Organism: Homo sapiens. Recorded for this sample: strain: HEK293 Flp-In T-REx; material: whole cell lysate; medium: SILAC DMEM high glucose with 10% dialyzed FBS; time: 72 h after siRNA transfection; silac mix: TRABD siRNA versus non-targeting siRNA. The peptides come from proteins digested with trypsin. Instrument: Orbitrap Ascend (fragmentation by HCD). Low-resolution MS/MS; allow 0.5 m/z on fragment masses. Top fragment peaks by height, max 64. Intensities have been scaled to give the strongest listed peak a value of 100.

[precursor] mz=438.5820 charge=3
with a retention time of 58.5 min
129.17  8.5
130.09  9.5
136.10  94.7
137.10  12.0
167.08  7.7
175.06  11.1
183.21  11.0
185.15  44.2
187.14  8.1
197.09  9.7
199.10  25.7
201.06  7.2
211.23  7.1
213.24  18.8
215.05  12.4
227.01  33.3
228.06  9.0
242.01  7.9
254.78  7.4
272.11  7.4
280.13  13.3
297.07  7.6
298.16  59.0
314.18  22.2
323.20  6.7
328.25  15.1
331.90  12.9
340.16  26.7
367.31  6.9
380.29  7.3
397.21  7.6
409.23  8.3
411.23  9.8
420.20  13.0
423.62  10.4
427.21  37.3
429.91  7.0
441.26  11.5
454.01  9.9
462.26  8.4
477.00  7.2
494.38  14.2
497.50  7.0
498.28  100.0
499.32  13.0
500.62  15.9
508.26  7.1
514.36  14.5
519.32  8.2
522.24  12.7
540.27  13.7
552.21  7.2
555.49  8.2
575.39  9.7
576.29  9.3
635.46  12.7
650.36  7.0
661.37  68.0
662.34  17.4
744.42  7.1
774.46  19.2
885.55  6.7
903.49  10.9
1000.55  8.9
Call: VLTPELYAELR(+10)
Assignment confidence: near certain
Error: -1.9 ppm
Share of listed intensity explained: 54%
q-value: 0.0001
Taxon: Homo sapiens
Stretches of unproven order: V1-L2
Peaks accounted for:
129.17  8.5 [?]
130.09  9.5 [?]
136.10  94.7 [Y immonium]
137.10  12.0 [?]
167.08  7.7 [y1-H2O]
175.06  11.1 [?]
183.21  11.0 [?]
185.15  44.2 [y1]
187.14  8.1 [?]
197.09  9.7 [?]
199.10  25.7 [?]
201.06  7.2 [?]
211.23  7.1 [?]
213.24  18.8 [b2]
215.05  12.4 [?]
227.01  33.3 [?]
228.06  9.0 [?]
242.01  7.9 [?]
254.78  7.4 [?]
272.11  7.4 [?]
280.13  13.3 [?]
297.07  7.6 [?]
298.16  59.0 [y2]
314.18  22.2 [b3]
323.20  6.7 [?]
328.25  15.1 [?]
331.90  12.9 [?]
340.16  26.7 [?]
367.31  6.9 [?]
380.29  7.3 [?]
397.21  7.6 [?]
409.23  8.3 [y3-H2O or b7^2]
411.23  9.8 [b4]
420.20  13.0 [?]
423.62  10.4 [?]
427.21  37.3 [y3]
429.91  7.0 [?]
441.26  11.5 [?]
454.01  9.9 [?]
462.26  8.4 [?]
477.00  7.2 [?]
494.38  14.2 [?]
497.50  7.0 [?]
498.28  100.0 [y4]
499.32  13.0 [y4 iso1]
500.62  15.9 [?]
508.26  7.1 [?]
514.36  14.5 [?]
519.32  8.2 [?]
522.24  12.7 [b5-H2O]
540.27  13.7 [b5]
552.21  7.2 [?]
555.49  8.2 [?]
575.39  9.7 [?]
576.29  9.3 [?]
635.46  12.7 [?]
650.36  7.0 [?]
661.37  68.0 [y5]
662.34  17.4 [y5 iso1]
744.42  7.1 [?]
774.46  19.2 [y6]
885.55  6.7 [y7-H2O]
903.49  10.9 [y7]
1000.55  8.9 [y8]